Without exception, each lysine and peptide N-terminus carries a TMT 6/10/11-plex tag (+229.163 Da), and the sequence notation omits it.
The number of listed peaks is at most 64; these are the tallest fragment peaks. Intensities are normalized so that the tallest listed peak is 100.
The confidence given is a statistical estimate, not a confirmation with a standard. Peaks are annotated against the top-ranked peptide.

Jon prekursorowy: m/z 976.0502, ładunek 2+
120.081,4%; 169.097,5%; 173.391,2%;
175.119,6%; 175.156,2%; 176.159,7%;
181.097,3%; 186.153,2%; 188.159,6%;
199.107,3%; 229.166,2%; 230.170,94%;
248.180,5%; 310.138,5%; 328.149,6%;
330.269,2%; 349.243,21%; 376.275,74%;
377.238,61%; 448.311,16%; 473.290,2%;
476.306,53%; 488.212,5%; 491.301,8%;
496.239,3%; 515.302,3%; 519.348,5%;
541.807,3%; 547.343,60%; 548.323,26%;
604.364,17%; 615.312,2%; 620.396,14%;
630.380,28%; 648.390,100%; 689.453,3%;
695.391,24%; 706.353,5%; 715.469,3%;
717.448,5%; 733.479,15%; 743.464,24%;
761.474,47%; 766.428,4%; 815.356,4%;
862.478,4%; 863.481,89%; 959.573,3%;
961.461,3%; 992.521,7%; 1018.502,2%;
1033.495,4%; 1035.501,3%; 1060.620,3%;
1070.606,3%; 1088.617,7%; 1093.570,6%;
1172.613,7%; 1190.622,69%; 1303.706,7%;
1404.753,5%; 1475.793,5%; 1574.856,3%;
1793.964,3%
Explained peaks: 120.081 immonium F | 169.097 internal PA | 181.097 internal PT-H2O | 199.107 internal PT | 230.170 whole tag | 310.138 internal PTE-H2O | 328.149 internal PTE | 349.243 a1 | 376.275 y1 | 377.238 b1 | 448.311 a2 | 473.290 y2-H2O | 476.306 b2 | 488.212 internal PAFGD | 491.301 y2 | 496.239 internal PTEPA | 519.348 a3 | 547.343 b3 | 548.323 y3 | 620.396 a4 | 630.380 b4-H2O | 648.390 b4 | 695.391 y4 | 733.479 a5 | 743.464 b5-H2O | 761.474 b5 | 766.428 y5 | 863.481 y6 | 959.573 b7 | 992.521 y7 | 1060.620 a8 | 1070.606 b8-H2O | 1088.617 b8 | 1093.570 y8 | 1172.613 y9-H2O | 1190.622 y9 | 1303.706 y10 | 1404.753 y11 | 1475.793 y12 | 1574.856 y13
Peptide: FVATLPTEPAFGDK (confident)
Backbone bonds with an ion: 13 of 13; Neutral mass: 1950.086 Da

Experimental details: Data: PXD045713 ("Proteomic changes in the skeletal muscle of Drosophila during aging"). The biological source of the sample is Drosophila melanogaster. The sample: run type: fraction series; strain: w1118; material: thorax (skeletal muscle), male; mixed conditions: age 1 week and 8 weeks; fraction: 2. Proteins were subjected to digestion with trypsin. Note that the data were acquired on Orbitrap Fusion with HCD fragmentation.